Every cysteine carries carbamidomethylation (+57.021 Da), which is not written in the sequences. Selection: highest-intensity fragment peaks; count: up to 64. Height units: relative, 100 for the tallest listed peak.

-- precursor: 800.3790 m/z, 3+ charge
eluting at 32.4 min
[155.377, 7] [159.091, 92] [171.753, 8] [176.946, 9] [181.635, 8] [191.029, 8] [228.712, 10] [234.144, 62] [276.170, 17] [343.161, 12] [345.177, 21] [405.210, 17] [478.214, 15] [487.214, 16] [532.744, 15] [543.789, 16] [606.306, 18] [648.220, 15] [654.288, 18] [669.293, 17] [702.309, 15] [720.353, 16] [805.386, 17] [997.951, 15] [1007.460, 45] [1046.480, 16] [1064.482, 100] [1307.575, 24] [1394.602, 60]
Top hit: FKEGQQSTVSGWGGTENKDESK
Posterior probability: 0.99
Competing matches: -
Mods: none
Calculated mass: 2398.1037 Da
Mass error: +4.8 ppm
Matched intensity: 82%
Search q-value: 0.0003
Source protein: Mannan-binding lectin serine protease 2 (LOC106597909, A0A1S3QWE3)
Protein positions: 557-578
Measured neutral mass: 2398.115 Da
Residues whose order the peaks leave open: F1-K2, G4-S7, T8-V9, G11-W12, G14-E16, D19-E20, S21-K22
Fragment assignments: 234.144 y2 | 478.214 y4 | 606.306 y5 | 720.353 y6 | 1007.460 y9 | 1064.482 y10 | 532.744 y10++ | 1307.575 y12 | 654.288 y12++ | 1394.602 y13 | 997.951 y19++ | 276.170 b2 | 405.210 b3 | 805.386 b7 | 345.177 y3-H2O | 1046.480 y10-H2O | 487.214 ENKD internal | 159.091 Imm-W

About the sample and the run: Taxonomy: Salmo salar. Conditions of this sample: material: blood plasma. Digestion: trypsin. Analysis was carried out on Q Exactive.